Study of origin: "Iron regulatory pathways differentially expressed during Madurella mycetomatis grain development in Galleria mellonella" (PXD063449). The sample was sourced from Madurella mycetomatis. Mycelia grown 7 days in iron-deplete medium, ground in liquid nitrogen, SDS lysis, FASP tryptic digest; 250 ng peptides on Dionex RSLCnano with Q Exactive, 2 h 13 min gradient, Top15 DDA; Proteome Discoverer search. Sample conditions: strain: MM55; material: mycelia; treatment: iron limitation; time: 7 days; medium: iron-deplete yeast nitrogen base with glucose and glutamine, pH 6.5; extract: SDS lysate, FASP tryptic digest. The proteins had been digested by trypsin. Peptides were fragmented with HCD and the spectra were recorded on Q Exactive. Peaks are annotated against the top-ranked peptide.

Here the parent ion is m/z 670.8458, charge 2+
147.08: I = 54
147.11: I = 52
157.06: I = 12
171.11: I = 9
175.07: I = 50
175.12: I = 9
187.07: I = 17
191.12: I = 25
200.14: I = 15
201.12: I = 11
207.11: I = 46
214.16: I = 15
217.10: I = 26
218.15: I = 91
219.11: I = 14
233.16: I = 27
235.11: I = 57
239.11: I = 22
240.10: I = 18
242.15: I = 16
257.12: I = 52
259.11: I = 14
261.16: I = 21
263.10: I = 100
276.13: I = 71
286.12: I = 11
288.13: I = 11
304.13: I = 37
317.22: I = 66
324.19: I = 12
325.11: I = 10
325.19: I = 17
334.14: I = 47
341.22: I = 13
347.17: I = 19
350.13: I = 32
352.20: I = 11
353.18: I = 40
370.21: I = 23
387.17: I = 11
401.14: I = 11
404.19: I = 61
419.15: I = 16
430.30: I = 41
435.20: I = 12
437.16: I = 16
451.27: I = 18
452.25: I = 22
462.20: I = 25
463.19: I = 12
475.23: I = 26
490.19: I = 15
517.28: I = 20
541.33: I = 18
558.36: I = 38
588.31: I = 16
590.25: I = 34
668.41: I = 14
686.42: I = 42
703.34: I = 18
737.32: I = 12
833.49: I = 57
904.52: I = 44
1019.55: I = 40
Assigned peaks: 147.11 [y1 +K]; 218.15 [y2 +A]; 317.22 [y3 +V]; 430.30 [y4 +I]; 558.36 [y5 +Q]; 686.42 [y6 +Q]; 833.49 [y7 +F]; 904.52 [y8 +A]; 1019.55 [y9 +D]; 175.07 [b2 +SS]; 437.16 [b4 +FD]; 200.14 [y2-H2O]; 201.12 [y2-NH3]; 541.33 [y5-NH3]; 157.06 [b2-H2O]; 304.13 [b3-H2O]; 419.15 [b4-H2O]; 490.19 [b5-H2O]; 147.08 [a2]; 334.14 [internal FDA]; 341.22 [internal QIV]; 347.17 [internal AFQ]; 350.13 [internal SFD]; 370.21 [internal QQI]; 404.19 [internal FQQ]; 462.20 [internal DAFQ]; 475.23 [internal AFQQ]; 517.28 [internal FQQI]
What it could be: {"SSFDAFQQIVAK": "almost certain"}
Elemental formula: C61H93N15O19 | Precursor mass error: -0.1 ppm | Matched intensity: 53% | Backbone bonds with an ion: 10 of 11 | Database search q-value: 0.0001 | Observed mass: 1339.677 Da | Order not fixed by the main ion series: none